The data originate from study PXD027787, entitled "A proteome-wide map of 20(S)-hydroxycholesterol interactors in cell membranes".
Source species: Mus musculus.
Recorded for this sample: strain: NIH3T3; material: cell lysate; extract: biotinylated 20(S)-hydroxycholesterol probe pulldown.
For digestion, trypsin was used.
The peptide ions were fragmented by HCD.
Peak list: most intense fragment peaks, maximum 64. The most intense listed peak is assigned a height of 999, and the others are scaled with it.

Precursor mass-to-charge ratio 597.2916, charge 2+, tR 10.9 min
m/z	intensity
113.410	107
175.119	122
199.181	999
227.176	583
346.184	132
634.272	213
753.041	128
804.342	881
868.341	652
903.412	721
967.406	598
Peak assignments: 175.119 (y1), 199.181 (a2), 227.176 (b2), 346.184 (y3), 634.272 (y5), 804.342 (y7-CH4SO), 868.341 (y7), 903.412 (y8-CH4SO), 967.406 (y8)
Interpretation: LLVSM[+15.9949]C[+57.0215]QGNR
Probability correct: 99%
Formula: C47H84N16O16S2; Monoisotopic mass: 1192.5693 Da; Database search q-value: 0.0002; Species: Mus musculus; Observed mass: 1192.569 Da